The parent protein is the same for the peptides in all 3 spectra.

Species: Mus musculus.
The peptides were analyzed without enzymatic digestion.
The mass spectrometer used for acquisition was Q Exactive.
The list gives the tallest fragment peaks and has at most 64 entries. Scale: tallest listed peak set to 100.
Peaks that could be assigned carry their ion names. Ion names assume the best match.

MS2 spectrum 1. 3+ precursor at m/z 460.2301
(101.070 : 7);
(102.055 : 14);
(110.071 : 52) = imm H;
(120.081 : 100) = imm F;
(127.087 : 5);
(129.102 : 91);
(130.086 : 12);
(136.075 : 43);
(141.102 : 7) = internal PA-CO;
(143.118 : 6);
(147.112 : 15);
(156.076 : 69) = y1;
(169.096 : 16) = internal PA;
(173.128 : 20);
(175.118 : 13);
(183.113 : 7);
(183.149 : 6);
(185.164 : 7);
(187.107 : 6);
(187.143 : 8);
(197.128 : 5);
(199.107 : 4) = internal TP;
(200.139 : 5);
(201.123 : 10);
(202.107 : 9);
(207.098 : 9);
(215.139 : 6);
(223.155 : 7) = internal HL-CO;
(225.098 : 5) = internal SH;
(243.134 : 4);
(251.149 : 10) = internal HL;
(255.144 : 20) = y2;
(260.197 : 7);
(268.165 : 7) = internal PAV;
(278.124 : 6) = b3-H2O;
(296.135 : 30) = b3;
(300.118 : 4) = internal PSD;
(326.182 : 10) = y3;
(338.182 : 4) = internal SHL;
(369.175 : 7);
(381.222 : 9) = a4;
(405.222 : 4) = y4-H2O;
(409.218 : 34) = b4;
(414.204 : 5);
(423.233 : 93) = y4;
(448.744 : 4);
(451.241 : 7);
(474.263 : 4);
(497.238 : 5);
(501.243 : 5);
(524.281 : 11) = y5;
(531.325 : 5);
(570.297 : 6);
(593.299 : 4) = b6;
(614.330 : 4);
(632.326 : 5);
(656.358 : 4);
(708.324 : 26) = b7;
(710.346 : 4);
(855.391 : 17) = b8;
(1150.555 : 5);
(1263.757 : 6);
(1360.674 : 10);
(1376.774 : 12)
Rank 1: ASHLPSDFTPAVH (confidence 0.99)

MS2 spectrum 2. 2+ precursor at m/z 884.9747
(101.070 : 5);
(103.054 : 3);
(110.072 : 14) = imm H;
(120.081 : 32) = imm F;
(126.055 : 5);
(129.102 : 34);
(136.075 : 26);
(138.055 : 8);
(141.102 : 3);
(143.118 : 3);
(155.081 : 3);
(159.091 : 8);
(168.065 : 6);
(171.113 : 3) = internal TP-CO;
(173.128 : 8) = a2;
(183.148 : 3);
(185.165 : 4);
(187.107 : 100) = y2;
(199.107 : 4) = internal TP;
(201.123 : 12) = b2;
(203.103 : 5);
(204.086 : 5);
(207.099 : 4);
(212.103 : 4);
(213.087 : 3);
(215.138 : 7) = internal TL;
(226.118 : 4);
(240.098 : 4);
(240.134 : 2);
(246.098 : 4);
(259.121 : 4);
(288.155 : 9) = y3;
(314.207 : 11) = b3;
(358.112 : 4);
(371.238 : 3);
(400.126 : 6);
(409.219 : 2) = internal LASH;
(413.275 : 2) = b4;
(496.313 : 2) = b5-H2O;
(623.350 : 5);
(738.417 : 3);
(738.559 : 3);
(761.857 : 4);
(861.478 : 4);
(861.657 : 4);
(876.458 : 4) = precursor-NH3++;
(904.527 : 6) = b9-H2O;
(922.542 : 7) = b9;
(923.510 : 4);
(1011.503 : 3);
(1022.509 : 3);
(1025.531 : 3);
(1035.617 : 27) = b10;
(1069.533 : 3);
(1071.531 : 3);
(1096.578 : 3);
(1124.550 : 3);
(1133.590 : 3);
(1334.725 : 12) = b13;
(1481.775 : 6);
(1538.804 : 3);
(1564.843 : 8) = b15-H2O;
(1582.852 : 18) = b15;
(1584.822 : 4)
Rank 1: SLLVTLASHLPSDFTPA (confidence 0.99)

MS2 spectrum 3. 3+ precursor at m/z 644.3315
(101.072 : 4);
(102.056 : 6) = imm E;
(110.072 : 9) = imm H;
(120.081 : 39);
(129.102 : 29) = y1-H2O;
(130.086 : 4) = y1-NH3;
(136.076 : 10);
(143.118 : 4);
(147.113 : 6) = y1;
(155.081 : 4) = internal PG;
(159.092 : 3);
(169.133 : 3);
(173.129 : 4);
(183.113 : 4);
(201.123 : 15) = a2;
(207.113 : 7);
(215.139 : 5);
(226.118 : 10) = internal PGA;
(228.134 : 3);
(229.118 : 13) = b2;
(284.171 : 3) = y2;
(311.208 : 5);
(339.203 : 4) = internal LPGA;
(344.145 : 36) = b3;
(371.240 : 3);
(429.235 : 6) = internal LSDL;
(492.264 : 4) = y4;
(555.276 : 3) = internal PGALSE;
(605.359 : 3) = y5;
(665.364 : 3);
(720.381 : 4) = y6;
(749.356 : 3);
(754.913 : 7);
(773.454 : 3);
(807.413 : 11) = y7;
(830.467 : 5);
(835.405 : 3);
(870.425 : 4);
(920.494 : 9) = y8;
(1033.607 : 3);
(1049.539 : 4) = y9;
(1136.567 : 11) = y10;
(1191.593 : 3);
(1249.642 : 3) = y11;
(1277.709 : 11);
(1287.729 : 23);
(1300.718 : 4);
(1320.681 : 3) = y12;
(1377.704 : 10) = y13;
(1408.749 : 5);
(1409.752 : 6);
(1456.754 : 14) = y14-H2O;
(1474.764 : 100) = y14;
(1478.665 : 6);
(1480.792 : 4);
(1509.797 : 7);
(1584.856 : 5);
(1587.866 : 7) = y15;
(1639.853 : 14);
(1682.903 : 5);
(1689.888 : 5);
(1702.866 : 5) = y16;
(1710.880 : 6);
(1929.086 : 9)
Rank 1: LDDLPGALSELSDLHAHK (confidence 0.99)

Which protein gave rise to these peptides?
Hemoglobin subunit alpha (HBA, P01966, Bos taurus).

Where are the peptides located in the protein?
LDDLPGALSELSDLHAHK (74-91), SLLVTLASHLPSDFTPA (105-121), ASHLPSDFTPAVH (111-123).

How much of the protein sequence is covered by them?
Coverage: 37 of 142 residues, 26%.